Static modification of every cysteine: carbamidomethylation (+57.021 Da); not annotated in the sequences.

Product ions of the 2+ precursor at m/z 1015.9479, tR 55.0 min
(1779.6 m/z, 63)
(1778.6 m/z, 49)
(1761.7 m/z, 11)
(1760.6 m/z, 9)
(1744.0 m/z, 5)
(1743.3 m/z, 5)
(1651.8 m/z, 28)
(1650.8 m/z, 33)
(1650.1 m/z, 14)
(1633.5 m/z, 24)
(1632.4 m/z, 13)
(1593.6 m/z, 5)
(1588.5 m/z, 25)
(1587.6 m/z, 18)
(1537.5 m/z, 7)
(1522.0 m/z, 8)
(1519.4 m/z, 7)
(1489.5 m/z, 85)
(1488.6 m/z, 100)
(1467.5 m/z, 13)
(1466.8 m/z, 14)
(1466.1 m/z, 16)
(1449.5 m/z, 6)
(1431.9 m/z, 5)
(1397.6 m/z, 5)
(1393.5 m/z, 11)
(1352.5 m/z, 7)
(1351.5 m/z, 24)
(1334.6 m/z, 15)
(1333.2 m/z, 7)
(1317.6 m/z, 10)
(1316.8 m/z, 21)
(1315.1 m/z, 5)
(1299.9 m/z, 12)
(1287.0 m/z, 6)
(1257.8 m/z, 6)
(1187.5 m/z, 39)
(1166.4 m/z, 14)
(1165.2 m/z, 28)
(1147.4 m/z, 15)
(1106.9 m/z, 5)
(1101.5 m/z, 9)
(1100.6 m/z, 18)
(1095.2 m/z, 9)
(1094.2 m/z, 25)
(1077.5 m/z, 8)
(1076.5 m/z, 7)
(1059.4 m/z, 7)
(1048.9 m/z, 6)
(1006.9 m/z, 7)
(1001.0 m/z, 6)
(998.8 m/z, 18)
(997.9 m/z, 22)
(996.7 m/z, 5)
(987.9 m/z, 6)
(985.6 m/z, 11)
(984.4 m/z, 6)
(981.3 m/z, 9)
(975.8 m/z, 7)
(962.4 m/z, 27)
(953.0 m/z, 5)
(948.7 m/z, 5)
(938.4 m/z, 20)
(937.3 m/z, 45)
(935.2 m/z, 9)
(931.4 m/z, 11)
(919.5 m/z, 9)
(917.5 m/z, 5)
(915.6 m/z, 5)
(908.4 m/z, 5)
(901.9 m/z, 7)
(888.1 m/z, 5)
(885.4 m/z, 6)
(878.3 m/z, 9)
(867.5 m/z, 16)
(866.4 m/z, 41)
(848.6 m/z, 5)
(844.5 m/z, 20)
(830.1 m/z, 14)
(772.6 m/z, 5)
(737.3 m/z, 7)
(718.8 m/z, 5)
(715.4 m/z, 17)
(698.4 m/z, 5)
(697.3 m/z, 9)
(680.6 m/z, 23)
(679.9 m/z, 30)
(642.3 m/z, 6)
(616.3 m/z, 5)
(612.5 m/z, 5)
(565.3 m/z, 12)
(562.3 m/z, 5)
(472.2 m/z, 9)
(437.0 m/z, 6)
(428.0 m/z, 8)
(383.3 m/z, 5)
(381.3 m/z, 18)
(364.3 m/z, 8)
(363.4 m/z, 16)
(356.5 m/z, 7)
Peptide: WADAVGDESYAWDALQPH (confidence 99%)
Modified residues: none
Error: +0.3 ppm
Intensity explained: 55%
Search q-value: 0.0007
Neutral mass: 2029.881 Da
Peak annotations: y3 (381.3), y5 (565.3), y7 (866.4), y8 (937.3), y9 (1100.6), y10 (1187.5), y13 (1488.6), y14 (1587.6), y15^2 (830.1), b7 (715.4), b8 (844.5), b9 (931.4), b11 (1165.2), b12 (1351.5), b14 (1537.5), b15 (1650.8), b16 (1778.6), b7-H2O (697.3), b10-H2O (1076.5), b11-H2O (1147.4), b14-H2O (1519.4), b16-H2O (1760.6), b16-NH3 (1761.7), prec-H2O^2 (1006.9), b7-H2O iso1 (698.4), y7 iso1 (867.5), y8 iso1 (938.4), y9 iso1 (1101.5), b11 iso1 (1166.4), b12 iso1 (1352.5), y13 iso1 (1489.5), b15 iso1 (1651.8), b16 iso1 (1779.6)

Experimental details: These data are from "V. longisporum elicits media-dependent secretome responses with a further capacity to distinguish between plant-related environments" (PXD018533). The sample derives from Verticillium longisporum. Conditions of this sample: strain: Vl43; material: culture supernatant (exoproteome); medium: simulated xylem medium; time: 4 days in test medium after 4 days pre-culture. Digestion was done with trypsin. Mass spectrometer LTQ Orbitrap Velos, fragmentation CID. Fragment masses are of low resolution, good to about 0.5 m/z.